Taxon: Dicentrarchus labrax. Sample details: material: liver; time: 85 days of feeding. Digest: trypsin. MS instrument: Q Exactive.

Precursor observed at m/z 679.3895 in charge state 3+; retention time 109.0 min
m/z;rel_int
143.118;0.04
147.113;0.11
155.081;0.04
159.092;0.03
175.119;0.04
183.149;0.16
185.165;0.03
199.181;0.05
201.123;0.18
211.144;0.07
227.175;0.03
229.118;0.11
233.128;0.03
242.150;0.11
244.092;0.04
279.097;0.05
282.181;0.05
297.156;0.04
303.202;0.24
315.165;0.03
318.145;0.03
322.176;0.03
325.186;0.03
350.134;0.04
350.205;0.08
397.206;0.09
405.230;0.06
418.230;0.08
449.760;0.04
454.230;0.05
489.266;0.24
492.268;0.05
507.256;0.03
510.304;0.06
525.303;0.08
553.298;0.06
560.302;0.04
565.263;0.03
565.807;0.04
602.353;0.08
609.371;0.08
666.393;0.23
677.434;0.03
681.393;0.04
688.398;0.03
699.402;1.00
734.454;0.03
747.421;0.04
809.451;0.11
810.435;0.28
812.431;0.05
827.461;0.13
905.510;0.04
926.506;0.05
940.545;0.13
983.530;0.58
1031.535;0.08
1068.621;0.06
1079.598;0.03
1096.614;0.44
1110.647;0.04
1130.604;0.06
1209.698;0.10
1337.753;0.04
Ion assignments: 147.11 [y1 +K]; 303.20 [y3 +GV]; 418.23 [y4 +D]; 489.27 [y5 +A]; 602.35 [y6 +I]; 699.40 [y7 +P]; 350.21 [y7(2+)]; 827.46 [y8 +Q]; 940.55 [y9 +L]; 1110.65 [y11 +GL]; 510.30 [b5]; 609.37 [b6 +V]; 666.39 [b7 +G]; 926.51 [b9 +PY]; 983.53 [b10 +G]; 492.27 [b10(2+)]; 1096.61 [b11 +L]; 1209.70 [b12 +L]; 1337.75 [b13 +Q]; 681.39 [y7-H2O]; 809.45 [y8-H2O]; 810.44 [y8-NH3]; 405.23 [y8-H2O(2+)]; 325.19 [b7-NH3(2+)]; 1068.62 [a11]; 155.08 [internal GP]; 183.15 [internal PI-CO]; 199.18 [internal LL-CO]; 211.14 [internal PI]; 227.18 [internal LL]; 242.15 [internal LQ]; 244.09 [internal ADG]; 282.18 [internal PIA]; 318.15 [internal GPY]; 397.21 [internal PIAD]; 454.23 [internal PIADG]; 553.30 [internal PIADGV]
Interpretation: KGPNIVGPYGLLQPIADGVK
Probability correct: 99%
PTMs: none
Calculated mass: 2035.1466 Da
Precursor mass error: +0.0 ppm
Intensity explained: 80%
Bond coverage: 13 of 19
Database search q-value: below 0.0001
From protein: NADH-ubiquinone oxidoreductase chain 1 (ND1, A0A0A7BWX2)